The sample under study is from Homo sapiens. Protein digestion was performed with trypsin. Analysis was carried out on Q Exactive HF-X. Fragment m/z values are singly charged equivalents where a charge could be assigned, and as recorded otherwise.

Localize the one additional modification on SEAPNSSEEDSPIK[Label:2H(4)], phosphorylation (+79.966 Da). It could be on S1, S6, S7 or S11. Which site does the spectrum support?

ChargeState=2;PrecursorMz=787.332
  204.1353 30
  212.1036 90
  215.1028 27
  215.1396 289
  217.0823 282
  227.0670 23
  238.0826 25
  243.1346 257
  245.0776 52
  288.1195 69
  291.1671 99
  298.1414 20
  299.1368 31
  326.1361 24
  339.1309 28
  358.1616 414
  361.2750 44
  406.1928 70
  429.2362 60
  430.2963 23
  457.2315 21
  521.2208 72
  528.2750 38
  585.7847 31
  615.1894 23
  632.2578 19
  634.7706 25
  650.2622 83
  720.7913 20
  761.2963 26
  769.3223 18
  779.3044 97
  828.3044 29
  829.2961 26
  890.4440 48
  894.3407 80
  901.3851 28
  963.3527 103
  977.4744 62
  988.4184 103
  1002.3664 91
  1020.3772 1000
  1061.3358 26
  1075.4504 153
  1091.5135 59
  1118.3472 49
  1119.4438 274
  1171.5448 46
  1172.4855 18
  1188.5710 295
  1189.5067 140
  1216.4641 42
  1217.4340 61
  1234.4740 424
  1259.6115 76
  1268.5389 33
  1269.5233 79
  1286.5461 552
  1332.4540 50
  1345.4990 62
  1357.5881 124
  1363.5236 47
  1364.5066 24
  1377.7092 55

Site assignment: S11 (SEAPNSSEEDS[Phospho]PIK[Label:2H(4)]). The observation of y4+ at 528.2750 and y7+ at 901.3851 is consistent with S11 and inconsistent with S7. Ion evidence (y4+ at 528.2750, y7+ at 901.3851 and y8+ at 988.4184) fits S11, not S6. The ion evidence from b2+ at 217.0823, y9+ at 1075.4504 and y11+ at 1286.5461 matches a modified S11 and not a modification on S1.

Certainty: very strong, 99%
Labelled peaks: 361.2750 [y3+ +PIK[Label:2H(4)]] | 528.2750 [y4+ +S[Phospho]] | 901.3851 [y7+ +EED] | 988.4184 [y8+ +S] | 1075.4504 [y9+ +S] | 1286.5461 [y11+ +PN] | 1357.5881 [y12+ +A] | 217.0823 [b2+ +SE] | 288.1195 [b3+ +A] | 430.2963 [y4-H3PO4+] | 890.4440 [y8-H3PO4+] | 977.4744 [y9-H3PO4+] | 1091.5135 [y10-H3PO4+] | 1188.5710 [y11-H3PO4+] | 1268.5389 [y11-H2O+] | 1269.5233 [y11-NH3+] | 634.7706 [y11-H2O++] | 1259.6115 [y12-H3PO4+] | 298.1414 [internal-EAP] | 299.1368 [internal-PNS]